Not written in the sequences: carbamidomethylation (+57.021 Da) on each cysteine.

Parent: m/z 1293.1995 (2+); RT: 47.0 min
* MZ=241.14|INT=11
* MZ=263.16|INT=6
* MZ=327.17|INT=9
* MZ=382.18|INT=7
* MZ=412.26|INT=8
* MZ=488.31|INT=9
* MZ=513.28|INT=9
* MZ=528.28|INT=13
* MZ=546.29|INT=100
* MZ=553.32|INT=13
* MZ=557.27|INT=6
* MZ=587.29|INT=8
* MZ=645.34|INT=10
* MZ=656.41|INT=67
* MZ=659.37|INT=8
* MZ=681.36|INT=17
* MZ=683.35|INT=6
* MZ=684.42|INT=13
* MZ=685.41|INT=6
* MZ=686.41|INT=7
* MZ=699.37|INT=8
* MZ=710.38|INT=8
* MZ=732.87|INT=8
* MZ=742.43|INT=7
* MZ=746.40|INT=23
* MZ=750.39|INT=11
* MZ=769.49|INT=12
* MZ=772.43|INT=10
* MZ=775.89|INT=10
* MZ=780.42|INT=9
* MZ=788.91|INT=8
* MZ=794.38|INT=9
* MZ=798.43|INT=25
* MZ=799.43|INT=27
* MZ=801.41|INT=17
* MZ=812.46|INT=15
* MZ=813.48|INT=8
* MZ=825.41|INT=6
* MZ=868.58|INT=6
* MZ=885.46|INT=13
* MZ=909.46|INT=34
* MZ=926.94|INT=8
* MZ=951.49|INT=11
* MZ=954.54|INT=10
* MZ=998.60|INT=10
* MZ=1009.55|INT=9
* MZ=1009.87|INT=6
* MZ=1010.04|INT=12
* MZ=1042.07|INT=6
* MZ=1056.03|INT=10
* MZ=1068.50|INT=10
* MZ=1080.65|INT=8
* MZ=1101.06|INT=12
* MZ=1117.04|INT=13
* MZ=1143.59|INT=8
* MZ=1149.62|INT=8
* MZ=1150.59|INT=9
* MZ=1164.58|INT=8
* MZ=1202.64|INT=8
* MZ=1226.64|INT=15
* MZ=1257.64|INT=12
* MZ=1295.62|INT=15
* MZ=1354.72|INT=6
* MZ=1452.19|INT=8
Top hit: GWITLIGATTENPSFEVIPALLSR
Estimated probability: 90%
Elemental formula: C119H189N29O35
Mass error: -2.2 ppm
Explained intensity: 20%
Cleavages seen: 8 of 23
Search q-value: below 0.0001
Order taken from the database: G1-I6, G7-A8, T9-E11, S14-V17, P19-A20, L21-R24
Ions assigned:
488.31 → y4
656.41 → y6
769.49 → y7
951.49 → y18++
684.42 → b6
812.46 → b8
1143.59 → b11
1257.64 → b12
1354.72 → b13
553.32 → b5-H2O

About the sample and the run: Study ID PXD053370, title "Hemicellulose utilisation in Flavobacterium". Organism: Flavobacterium sp. F52. Cleavage enzyme: trypsin. Instrument | Orbitrap Fusion.